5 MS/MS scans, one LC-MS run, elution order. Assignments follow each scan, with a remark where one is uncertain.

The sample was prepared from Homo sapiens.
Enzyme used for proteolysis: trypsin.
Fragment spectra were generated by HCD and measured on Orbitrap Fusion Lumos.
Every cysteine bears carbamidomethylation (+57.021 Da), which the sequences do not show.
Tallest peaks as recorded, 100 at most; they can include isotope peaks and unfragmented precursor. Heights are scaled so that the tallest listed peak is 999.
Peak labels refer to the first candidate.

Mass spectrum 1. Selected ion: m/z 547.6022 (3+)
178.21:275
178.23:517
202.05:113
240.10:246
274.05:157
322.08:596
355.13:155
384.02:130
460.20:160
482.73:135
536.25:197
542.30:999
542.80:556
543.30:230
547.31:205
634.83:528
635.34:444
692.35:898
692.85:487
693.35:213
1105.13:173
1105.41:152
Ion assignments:
542.30 y8++
634.83 y10++ +GQ
692.35 y11++ +D
240.10 b2-H2O
355.13 b3-H2O
542.80 y8++ 13C
543.30 y8++ 13C2
635.34 y10++ 13C
692.85 y11++ 13C
693.35 y11++ 13C2
Plausible peptides: {"EQDGQGMK(gg)QRPPR": "90%"}
Modified residues: a diglycine remnant of ubiquitin on K8
Molecular formula: C65H109N25O23S
Bonds covered: 3 of 12
Protein: Protein unc-93 homolog B1 (UNC93B1, Q9H1C4)
Precursor neutral mass: 1639.785 Da

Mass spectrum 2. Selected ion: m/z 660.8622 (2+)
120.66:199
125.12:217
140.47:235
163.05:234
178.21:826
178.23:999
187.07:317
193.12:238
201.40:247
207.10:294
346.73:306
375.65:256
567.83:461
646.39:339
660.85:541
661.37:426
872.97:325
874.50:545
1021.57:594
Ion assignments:
646.39 y4
874.50 y6 +LD
1021.57 y7 +F
567.83 y8++ +I
187.07 b2 +GE
Plausible peptides: {"GEIFLDEKK(gg)K": "45%", "GEIFLDEK(gg)KK": "35%", "GEIFLDEKKK(gg)": "10%"}
Same sequence; the site is what is uncertain.
Protein: Peroxiredoxin-like 2A (PRXL2A, Q9BRX8)
Precursor neutral mass: 1319.710 Da

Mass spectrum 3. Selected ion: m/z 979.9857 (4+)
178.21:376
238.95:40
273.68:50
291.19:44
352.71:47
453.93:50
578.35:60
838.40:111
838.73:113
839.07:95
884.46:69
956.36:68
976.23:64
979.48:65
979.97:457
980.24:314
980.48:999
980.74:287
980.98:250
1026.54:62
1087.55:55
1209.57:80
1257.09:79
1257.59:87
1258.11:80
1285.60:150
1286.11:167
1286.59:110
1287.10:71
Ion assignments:
1257.09 y25++
838.40 y25+++
1285.60 y26++ +G
1087.55 b11-H2O
838.73 y25+++ 13C
839.07 y25+++ 13C2
1257.59 y25++ 13C
1286.11 y26++ 13C
Plausible peptides: {"NRPPLPAGTNSK(gg)GPPDFSSDEEREPTPVLGSGAAAAGR": "60%"}
Precursor neutral mass: 3915.914 Da

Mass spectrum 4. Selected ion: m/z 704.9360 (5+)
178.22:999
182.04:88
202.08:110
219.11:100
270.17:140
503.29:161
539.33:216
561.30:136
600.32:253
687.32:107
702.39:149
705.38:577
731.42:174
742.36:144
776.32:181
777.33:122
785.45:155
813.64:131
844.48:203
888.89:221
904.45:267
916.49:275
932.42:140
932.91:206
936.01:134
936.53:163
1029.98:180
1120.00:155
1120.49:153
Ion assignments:
776.32 y6
888.89 y15++
932.42 y16++ +S
1120.00 y19++ +DFL
742.36 b7
777.33 y6 13C
Plausible peptides: {"HMSVSSIK(gg)QAVDFLSNEGHIYSTVDDDHFK": "60%"}
Precursor neutral mass: 3519.644 Da

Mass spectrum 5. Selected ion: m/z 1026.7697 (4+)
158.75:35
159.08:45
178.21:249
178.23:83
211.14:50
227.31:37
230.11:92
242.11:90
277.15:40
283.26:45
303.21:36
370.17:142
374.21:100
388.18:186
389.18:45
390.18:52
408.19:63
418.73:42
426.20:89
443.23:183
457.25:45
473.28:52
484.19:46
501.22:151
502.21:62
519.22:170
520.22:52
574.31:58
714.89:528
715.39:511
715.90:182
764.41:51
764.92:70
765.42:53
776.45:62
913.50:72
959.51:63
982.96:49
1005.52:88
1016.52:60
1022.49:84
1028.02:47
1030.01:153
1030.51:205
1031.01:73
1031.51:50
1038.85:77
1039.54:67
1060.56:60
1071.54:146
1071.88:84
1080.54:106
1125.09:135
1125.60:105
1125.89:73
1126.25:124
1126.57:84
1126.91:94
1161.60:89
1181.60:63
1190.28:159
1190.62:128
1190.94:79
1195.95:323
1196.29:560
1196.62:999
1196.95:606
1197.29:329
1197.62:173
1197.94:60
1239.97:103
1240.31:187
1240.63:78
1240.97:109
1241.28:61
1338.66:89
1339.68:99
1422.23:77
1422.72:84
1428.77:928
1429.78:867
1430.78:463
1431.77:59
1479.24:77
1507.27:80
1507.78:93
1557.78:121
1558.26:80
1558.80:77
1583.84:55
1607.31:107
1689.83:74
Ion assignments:
303.21 y2 +KR
776.45 y6
913.50 y7 +H
457.25 y7++
1060.56 y8 +F
1161.60 y9 +T
1428.77 y12 +PGL
714.89 y12++
1181.60 y21++
1071.54 y29+++
1125.89 y30+++ +Y
1195.95 y32+++ +PI
159.08 b2 +TG
388.18 b4 +TQ
519.22 b5 +M
1338.66 b25++
242.11 b3-H2O
370.17 b4-H2O
501.22 b5-H2O
1022.49 precursor-NH3++++
211.14 PI internal
230.11 TQ internal
374.21 PIY internal
390.18 FGNA internal
389.18 b4 13C
715.39 y12++ 13C
715.90 y12++ 13C2
1071.88 y29+++ 13C
1196.29 y32+++ 13C
1196.62 y32+++ 13C2
1196.95 y32+++ 13C3
1429.78 y12 13C
1430.78 y12 13C2
1431.77 y12 13C3
Plausible peptides: {"TGTQMPIYVTGITNHQNPFSFGNAVPGLTFHWSVTKR": "90%"}
Modified residues: none
Molecular formula: C187H279N51O52S
Bonds covered: 12 of 36
Protein: Nuclear pore membrane glycoprotein 210 (NUP210, Q8TEM1)
Precursor neutral mass: 4103.050 Da